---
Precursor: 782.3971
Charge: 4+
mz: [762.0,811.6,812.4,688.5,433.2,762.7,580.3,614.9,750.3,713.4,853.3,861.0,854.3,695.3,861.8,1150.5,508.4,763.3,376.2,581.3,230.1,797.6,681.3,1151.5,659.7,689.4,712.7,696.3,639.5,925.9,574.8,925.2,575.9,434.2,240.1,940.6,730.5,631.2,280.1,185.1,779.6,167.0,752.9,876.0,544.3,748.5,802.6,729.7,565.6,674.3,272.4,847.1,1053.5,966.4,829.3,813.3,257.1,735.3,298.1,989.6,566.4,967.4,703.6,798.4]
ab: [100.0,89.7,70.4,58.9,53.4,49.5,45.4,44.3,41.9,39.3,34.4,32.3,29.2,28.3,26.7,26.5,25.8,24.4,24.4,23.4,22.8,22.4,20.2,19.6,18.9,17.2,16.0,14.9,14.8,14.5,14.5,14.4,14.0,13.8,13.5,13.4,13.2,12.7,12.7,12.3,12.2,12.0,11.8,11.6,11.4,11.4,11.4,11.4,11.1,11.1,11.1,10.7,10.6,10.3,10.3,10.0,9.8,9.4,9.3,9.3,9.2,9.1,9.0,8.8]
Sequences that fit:
#1 (+229.16)-S(+79.97)K(+229.16)EETDFM(+15.99)VVQQPSLASDFGK(+229.16) - 0.60
#2 (+229.16)-SK(+229.16)EET(+79.97)DFM(+15.99)VVQQPSLASDFGK(+229.16) - 0.40
These differ only in where the modification sits.
From protein: Suppressor of cytokine signaling 6 (SOCS6, O14544)
Position in protein: 18-38
Interpreted peaks under the best match:
| m/z | ion |
|---|---|
| 376.2 | y1 |
| 433.2 | y2 |
| 434.2 | y2 13C |
| 508.4 | b5-98^2 |
| 580.3 | y3 |
| 614.9 | b6^2 |
| 639.5 | b7-98^2 or y10^2 |
| 688.5 | b7^2 |
| 695.3 | y4 |
| 696.3 | y4 13C |
| 713.4 | b8-98^2 |
| 762.0 | b8^2 |
| 762.7 | b9-98^2 |
| 853.3 | y6 |
| 861.0 | b10^2 |
| 876.0 | b11-98^2 |
| 925.2 | b11^2 |
| 966.4 | y7 |
| 1053.5 | y8 |
| 1150.5 | y9 |
| 1151.5 | y9 13C |

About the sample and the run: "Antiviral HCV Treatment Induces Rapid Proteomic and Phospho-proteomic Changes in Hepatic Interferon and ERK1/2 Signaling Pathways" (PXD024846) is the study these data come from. Species: Homo sapiens. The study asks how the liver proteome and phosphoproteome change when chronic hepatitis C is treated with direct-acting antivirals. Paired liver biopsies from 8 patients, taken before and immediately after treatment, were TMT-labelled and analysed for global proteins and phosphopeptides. Conditions of this sample: material: liver biopsy; clinical group: chronic hepatitis C virus infection; treatment: before and after direct-acting antiviral therapy mixed in TMT plex. Recorded on Orbitrap Fusion. Expect fragment mass errors of up to 0.5 m/z.